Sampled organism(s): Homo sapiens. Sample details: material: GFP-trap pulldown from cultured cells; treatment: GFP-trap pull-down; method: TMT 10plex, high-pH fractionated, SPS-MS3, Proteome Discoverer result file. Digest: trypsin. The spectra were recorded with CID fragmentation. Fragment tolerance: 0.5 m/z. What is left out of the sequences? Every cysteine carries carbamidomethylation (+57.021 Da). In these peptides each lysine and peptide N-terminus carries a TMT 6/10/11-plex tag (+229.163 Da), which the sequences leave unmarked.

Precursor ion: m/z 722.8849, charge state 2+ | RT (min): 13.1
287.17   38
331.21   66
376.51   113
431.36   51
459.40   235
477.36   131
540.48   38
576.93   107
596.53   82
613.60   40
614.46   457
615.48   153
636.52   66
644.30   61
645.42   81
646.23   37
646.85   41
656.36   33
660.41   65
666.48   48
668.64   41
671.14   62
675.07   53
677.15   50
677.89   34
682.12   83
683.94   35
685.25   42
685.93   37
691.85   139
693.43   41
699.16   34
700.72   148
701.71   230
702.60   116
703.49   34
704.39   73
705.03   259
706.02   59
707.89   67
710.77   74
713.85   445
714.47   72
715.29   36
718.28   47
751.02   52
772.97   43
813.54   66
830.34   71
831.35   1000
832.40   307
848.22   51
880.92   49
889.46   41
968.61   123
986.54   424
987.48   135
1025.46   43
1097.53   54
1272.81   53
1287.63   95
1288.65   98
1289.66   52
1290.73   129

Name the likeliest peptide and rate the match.
TQPCDHTK 0.99

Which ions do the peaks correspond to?
831.35 is b5, 614.46 is y3, 713.85 is p-H2O 2+, 986.54 is y6, 832.40 is b5 iso1, 459.40 is b2, 615.48 is y3 iso1, 987.48 is y6 iso1, 477.36 is y2, 968.61 is b6, 376.51 is y1, 596.53 is y3-H2O, 813.54 is b5-H2O, 331.21 is b1, 1097.53 is y7-NH3, 431.36 is a2, 889.46 is y5

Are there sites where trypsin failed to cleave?
No site was missed.